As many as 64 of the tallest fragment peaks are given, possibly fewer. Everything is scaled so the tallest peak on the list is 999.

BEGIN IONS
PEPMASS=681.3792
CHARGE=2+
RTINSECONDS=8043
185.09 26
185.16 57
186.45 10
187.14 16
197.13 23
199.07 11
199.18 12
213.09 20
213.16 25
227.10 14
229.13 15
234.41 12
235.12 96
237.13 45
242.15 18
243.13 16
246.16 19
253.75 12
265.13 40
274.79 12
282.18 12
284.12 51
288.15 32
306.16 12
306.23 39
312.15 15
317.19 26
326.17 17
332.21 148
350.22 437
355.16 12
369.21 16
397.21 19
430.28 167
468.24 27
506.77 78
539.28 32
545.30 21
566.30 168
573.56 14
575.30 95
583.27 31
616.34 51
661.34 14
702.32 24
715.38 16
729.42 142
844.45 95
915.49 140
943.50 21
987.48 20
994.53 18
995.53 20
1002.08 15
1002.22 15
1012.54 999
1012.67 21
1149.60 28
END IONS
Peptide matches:
1) LVHPADIADIAAR [99%]
Chemical formula: C60H100N18O18; Precursor mass error: -1.8 ppm; Backbone bonds with an ion: 10 of 12; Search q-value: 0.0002; Source protein: NmrA-like domain-containing protein (CT1084, Q8KDG6); Position in protein: 176-188; Protein's organism: Chlorobaculum tepidum; Measured neutral mass: 1360.744 Da; Termini: one end was not made by the enzyme
Identified fragments:
246.16	y2 +AR
317.19	y3 +A
430.28	y4 +I
545.30	y5 +D
616.34	y6 +A
729.42	y7 +I
844.45	y8 +D
915.49	y9 +A
1012.54	y10 +P
506.77	y10++
1149.60	y11 +H
575.30	y11++
213.16	b2 +LV
350.22	b3 +H
229.13	y2-NH3
994.53	y10-H2O
566.30	y11-H2O++
332.21	b3-H2O
185.16	a2
235.12	internal HP
237.13	internal VH
284.12	internal PAD
306.16	internal HPA
397.21	internal PADI
468.24	internal PADIA
583.27	internal PADIAD
995.53	y10-H2O 13C

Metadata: Taxonomy: Chlorobaculum tepidum TLS. The sample: material: whole cell lysate; time: 40 hours post incubation. Proteins were subjected to digestion with trypsin. These are HCD spectra.